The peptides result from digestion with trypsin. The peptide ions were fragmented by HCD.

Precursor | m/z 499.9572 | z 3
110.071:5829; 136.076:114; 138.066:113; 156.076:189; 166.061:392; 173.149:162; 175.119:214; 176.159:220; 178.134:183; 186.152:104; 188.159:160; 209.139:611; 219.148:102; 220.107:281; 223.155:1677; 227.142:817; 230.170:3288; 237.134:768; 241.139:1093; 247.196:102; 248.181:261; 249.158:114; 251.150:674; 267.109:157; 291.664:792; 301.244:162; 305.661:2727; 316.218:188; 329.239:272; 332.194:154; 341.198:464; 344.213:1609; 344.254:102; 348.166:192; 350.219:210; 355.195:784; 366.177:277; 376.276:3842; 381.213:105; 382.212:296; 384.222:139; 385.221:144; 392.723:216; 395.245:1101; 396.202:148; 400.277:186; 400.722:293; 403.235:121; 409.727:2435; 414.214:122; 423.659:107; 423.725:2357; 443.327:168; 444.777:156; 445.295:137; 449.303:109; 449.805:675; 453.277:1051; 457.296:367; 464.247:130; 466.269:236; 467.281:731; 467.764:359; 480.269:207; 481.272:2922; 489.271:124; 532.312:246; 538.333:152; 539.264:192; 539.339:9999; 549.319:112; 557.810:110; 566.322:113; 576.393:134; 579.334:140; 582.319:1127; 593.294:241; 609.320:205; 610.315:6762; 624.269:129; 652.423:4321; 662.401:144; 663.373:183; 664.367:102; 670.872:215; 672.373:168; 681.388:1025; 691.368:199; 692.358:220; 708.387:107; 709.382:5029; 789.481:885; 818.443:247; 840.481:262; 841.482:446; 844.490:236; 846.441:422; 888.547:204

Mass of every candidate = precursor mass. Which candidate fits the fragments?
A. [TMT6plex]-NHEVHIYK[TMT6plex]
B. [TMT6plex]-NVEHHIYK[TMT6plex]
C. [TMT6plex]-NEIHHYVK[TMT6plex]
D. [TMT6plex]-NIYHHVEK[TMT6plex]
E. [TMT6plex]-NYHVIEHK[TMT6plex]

A - [TMT6plex]-NHEVHIYK[TMT6plex].

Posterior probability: 0.99
What each peak is: imm H 110.071; imm Y 136.076; internal VH-CO 209.139; internal HI-CO 223.155; whole tag 230.170; internal VH 237.134; b2++ 241.139; internal HI 251.150; internal HE 267.109; b3++ 305.661; a1 316.218; b1 344.213; internal HEV-H2O 348.166; internal VHI 350.219; b4++ 355.195; internal HEV 366.177; y1 376.276; y4++ 395.245; internal HIY 414.214; b5++ 423.725; y5++ 444.777; a2 453.277; b2-NH3 464.247; b6++ 480.269; b2 481.272; y2 539.339; a3 582.319; b3 610.315; y3 652.423; a4 681.388; b4-H2O 691.368; b4-NH3 692.358; b4 709.382; y4 789.481; a5 818.443; b5 846.441; y5 888.547